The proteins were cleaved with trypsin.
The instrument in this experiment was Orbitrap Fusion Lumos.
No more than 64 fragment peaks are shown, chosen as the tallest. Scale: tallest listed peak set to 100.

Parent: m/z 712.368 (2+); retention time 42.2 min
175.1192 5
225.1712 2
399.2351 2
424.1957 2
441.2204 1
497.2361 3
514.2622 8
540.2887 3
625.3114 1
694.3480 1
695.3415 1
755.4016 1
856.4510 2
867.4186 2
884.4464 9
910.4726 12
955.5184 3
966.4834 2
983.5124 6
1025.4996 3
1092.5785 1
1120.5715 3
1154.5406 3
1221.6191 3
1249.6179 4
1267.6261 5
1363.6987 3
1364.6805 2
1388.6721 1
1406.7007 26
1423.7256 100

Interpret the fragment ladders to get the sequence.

The uncharged mass of the precursor at m/z 712.368 (2+) is 1422.721 Da.

Beginning at water plus a proton (19.018), read the y ions from the C-terminus:
y1 175.1192: +156.1014 = R
y3 441.2204: +266.1012 = maybe E + H; order not shown
y4 540.2887: +99.0683 = V
y? 910.4726: +370.1839 = unidentified residues
y? 1025.4996: +115.0270 = D
y? 1154.5406: +129.0410 = E
y? 1267.6261: +113.0855 = L/I
Interval from the last y ion to the full peptide (MH+): 156.10 = R

b series, N-terminal end first, starting from the mass of a proton (1.007):
b? 399.2351: +398.2278 = unidentified residues
b? 514.2622: +115.0271 = D
b? 755.4016: +241.1394 = maybe L/I + Q; order not shown
b? 884.4464: +129.0448 = E
b? 983.5124: +99.0660 = V
b? 1120.5715: +137.0591 = H
b? 1249.6179: +129.0464 = E
Whole peptide (MH+, less water) minus the last b ion: 156.10 = R

The steps fix RLED{241.1394}EVHER, where a mass stands for residues that they leave open. L stands for leucine or isoleucine, which have the same mass.

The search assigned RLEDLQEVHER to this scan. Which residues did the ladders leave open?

The gap of 241.1394 is LQ, calculated 241.143.
The peptide's calculated mass is 1422.722 Da.

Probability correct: 99%
Annotation: 175.12 y_1, 399.24 b_3, 424.20 y_3-NH3, 441.22 y_3, 497.24 b_4-NH3, 514.26 b_4, 540.29 y_4, 625.31 b_10²⁺, 755.40 b_6, 856.45 a_7, 867.42 b_7-NH3, 884.45 b_7, 910.47 y_7, 955.52 a_8, 966.48 b_8-NH3, 983.51 b_8, 1025.50 y_8, 1092.58 a_9, 1120.57 b_9, 1154.54 y_9, 1221.62 a_10, 1249.62 b_10, 1267.63 y_10, 1423.73 p